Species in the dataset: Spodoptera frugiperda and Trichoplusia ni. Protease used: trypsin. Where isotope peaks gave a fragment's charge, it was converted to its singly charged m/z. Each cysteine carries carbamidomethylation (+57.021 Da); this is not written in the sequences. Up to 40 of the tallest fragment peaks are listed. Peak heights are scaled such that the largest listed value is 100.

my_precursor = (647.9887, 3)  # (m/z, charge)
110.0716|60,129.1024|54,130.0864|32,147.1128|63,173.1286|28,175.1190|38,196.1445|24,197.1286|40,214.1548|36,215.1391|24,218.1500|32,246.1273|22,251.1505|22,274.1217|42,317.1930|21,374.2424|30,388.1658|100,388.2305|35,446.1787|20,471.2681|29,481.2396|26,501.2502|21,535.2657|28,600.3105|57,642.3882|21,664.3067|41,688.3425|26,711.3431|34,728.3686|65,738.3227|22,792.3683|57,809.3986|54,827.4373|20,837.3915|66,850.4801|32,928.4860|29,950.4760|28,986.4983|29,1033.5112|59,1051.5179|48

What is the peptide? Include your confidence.
LETHPCVITVQEM(+15.99)AAAR, near certain

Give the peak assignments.
110.0716 immonium H, 175.1190 y1, 215.1391 a2, 317.1930 y3, 388.2305 y4, 471.2681 y5-CH4SO, 481.2396 b4, 535.2657 y5, 600.3105 y6-CH4SO, 664.3067 y6, 728.3686 y7-CH4SO, 738.3227 b6, 792.3683 y7, 809.3986 a7, 827.4373 y8-CH4SO, 837.3915 b7, 928.4860 y9-CH4SO, 950.4760 b8, 1033.5112 b9-H2O, 1051.5179 b9

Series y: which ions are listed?
y1, y3, y4, y5, y6 and y7.

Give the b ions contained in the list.
b4, b6, b7, b8 and b9.

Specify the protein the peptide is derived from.
Heat shock protein 75 kDa, mitochondrial (Hsp75, A0A5Q0TYX0, Spodoptera frugiperda), residues 608 to 624; number of other genes with the same peptide: 2.

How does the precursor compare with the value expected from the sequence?
The error is -0.3 ppm relative to the theoretical m/z of 647.9889.